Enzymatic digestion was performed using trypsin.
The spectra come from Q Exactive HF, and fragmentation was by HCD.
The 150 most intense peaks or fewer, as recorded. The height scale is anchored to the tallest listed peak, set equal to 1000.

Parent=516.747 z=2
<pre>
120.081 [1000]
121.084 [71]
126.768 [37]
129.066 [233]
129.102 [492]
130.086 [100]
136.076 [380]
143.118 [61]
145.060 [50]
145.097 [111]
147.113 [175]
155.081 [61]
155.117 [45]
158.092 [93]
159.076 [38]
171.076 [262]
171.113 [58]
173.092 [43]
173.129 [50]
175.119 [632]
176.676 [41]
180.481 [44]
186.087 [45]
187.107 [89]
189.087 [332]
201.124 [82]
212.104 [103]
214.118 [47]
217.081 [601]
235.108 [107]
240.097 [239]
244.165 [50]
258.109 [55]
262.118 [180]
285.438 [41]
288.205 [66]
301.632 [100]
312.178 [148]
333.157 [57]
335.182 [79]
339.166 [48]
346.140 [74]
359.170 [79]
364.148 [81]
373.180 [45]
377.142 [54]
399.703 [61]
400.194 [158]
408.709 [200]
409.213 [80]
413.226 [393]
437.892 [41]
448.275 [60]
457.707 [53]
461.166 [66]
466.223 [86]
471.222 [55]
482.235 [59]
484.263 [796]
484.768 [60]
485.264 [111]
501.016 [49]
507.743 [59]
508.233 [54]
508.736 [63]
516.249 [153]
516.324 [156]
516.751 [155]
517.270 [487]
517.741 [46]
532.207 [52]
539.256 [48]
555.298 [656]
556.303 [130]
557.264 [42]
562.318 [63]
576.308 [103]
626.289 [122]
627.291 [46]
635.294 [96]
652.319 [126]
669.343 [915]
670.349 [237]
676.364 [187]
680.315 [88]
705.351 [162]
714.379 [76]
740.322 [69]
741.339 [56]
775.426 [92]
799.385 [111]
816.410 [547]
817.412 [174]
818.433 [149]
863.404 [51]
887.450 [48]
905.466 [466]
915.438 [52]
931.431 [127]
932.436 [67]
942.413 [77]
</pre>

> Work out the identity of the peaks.
175.119 → y1 +R
312.178 → y2 +H
413.226 → y3 +T
484.263 → y4 +A
555.298 → y5 +A
669.343 → y6 +N
816.410 → y7 +F
408.709 → y7++
931.431 → y8 +D
466.223 → y8++
217.081 → b2 +TD
364.148 → b3 +F
158.092 → y1-NH3
652.319 → y6-NH3
799.385 → y7-NH3
399.703 → y7-H2O++
400.194 → y7-NH3++
457.707 → y8-NH3++
346.140 → b3-H2O
461.166 → b4-NH3
532.207 → b5-NH3
189.087 → a2
507.743 → prec-H2O++
508.233 → prec-NH3++
145.097 → AT-CO internal
155.081 → AT-H2O internal
173.092 → AT internal
186.087 → NA internal
262.118 → FN internal
333.157 → FNA internal
120.081 → F immonium
121.084 → F immonium iso1
409.213 → y7++ iso1
485.264 → y4 iso1
508.736 → prec-NH3++ iso1
556.303 → y5 iso1
670.349 → y6 iso1
817.412 → y7 iso1
932.436 → y8 iso1

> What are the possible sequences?
* TDFNAATHR: 0.99